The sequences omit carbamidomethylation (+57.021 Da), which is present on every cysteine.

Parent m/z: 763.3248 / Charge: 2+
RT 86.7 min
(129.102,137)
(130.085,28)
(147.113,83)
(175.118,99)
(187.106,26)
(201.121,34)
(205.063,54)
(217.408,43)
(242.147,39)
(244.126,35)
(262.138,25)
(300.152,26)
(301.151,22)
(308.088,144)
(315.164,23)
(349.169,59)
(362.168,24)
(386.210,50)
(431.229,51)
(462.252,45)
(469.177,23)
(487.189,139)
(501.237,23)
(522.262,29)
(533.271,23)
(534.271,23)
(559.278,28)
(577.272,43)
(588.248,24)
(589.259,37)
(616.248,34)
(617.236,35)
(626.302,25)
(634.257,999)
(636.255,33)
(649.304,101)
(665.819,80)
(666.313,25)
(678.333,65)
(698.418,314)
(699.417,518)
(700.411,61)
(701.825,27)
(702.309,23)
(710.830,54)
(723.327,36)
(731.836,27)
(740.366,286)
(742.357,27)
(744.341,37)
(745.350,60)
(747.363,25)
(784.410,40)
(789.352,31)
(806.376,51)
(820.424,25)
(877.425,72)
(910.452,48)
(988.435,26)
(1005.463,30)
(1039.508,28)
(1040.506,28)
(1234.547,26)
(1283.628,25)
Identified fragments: 147.11 [y1 +K] | 262.14 [y2 +D] | 349.17 [y3 +S] | 462.25 [y4 +L] | 577.27 [y5 +D] | 678.33 [y6 +T] | 806.38 [y7 +Q] | 877.43 [y8 +A] | 1005.46 [y9 +Q] | 1234.55 [y11 +DN] | 205.06 [b2 +M[Oxidation]G] | 129.10 [y1-H2O] | 130.09 [y1-NH3] | 244.13 [y2-H2O] | 559.28 [y5-H2O] | 789.35 [y7-NH3] | 988.44 [y9-NH3]
Proposed peptide: M[Oxidation]GSDNQAQTDLSDK
Confidence: good
Formula: C58H96N18O28S
Calculated mass: 1524.6362 Da
Matched intensity: 18%
Backbone bonds with an ion: 11 of 13
From protein: Uncharacterized protein tnxba isoform X1 (tnxba, A0AC58HJB9)
Position in protein: 1540-1553
Neutral mass: 1524.635 Da

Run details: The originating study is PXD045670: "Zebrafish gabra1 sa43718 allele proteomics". The sample derives from Danio rerio. Recorded for this sample: material: whole brain homogenate. Protein cleavage by trypsin. These spectra were measured on Q Exactive.